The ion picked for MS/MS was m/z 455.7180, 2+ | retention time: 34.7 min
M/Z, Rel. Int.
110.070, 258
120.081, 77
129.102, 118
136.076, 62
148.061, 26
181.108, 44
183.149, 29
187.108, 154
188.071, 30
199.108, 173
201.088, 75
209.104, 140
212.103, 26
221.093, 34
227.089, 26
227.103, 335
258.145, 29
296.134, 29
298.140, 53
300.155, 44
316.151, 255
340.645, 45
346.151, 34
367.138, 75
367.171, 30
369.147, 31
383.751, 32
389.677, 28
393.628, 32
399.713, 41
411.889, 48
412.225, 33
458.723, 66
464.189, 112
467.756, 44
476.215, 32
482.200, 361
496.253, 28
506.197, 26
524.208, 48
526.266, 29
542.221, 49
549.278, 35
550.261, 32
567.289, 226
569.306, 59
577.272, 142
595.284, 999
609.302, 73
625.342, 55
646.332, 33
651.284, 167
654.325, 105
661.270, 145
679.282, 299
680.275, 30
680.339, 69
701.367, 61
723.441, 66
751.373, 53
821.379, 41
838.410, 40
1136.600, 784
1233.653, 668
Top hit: HASADLPEA
Confidence: 0.99
Monoisotopic mass: 909.4192 Da
Precursor error: +2.5 ppm
Share of listed intensity explained: 38%
Protein match: Protein PRRC2B (PRRC2B, Q5JSZ5)
Position in protein: 1498-1506
Protein's organism: Homo sapiens
Observed mass: 909.421 Da
Ions assigned: imm. H 110.070 | a(2) 181.108 | y(2)-H2O 201.088 | b(2) 209.104 | b(3) 296.134 | y(3)-H2O 298.140 | internal ADL 300.155 | y(3) 316.151 | b(4) 367.171 | b(5)-H2O 464.189 | b(5) 482.200 | a(6) 567.289 | b(6)-H2O 577.272 | b(6) 595.284 | b(8) 821.379

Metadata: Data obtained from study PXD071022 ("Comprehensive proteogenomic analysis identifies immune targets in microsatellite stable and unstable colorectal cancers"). Sample origin: Homo sapiens. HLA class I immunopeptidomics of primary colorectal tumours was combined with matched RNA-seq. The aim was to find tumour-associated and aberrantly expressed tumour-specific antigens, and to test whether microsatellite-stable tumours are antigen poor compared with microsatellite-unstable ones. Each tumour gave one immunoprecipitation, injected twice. Conditions of this sample: material: primary tumor tissue (colon); clinical group: colorectal adenocarcinoma; extract: HLA class I peptides (W6/32 immunoprecipitation). The peptides went into the measurement without being digested by a protease. Instrument of acquisition: Orbitrap Ascend.